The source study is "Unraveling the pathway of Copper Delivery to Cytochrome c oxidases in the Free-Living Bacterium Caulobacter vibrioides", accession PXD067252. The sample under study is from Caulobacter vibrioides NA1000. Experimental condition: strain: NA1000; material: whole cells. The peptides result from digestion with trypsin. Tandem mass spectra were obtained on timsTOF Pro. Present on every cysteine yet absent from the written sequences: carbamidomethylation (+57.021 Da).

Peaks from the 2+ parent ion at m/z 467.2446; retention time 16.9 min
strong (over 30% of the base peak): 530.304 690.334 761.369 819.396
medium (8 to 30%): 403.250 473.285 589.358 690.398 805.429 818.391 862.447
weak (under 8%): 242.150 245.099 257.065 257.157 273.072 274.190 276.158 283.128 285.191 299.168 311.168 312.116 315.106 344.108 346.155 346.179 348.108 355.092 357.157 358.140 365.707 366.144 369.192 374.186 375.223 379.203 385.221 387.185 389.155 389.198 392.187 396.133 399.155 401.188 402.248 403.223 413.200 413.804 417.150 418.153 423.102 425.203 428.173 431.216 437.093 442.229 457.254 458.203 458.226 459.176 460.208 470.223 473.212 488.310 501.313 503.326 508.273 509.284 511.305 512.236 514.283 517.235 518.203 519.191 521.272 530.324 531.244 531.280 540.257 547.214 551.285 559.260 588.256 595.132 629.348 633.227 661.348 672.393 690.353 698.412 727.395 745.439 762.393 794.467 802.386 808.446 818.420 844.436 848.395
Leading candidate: AGDTTIVEK, 0.90
Modifications: none
Calculated mass: 932.4815 Da
Intensity explained: 13%
Protein match: M50-like Site-2 protease (CCNA_03492, A0A0H3CBQ8)
Residues: 69-77
Taxon: Caulobacter vibrioides
Peak annotations:
ion	m/z
y2	276.158
y3	375.223
y4	488.310
y5	589.358
y6	690.398
y7	805.429
y7^2	403.223
y8	862.447
y6-H2O	672.393
y8-H2O	844.436
b5-H2O	428.173
Likely interfering peptide: LGACGAQVR [z=2] - b3 242.150, y2 274.190, y3 402.248, y4 473.285, y5 530.304, y6 690.334, y7 761.369, y8 818.391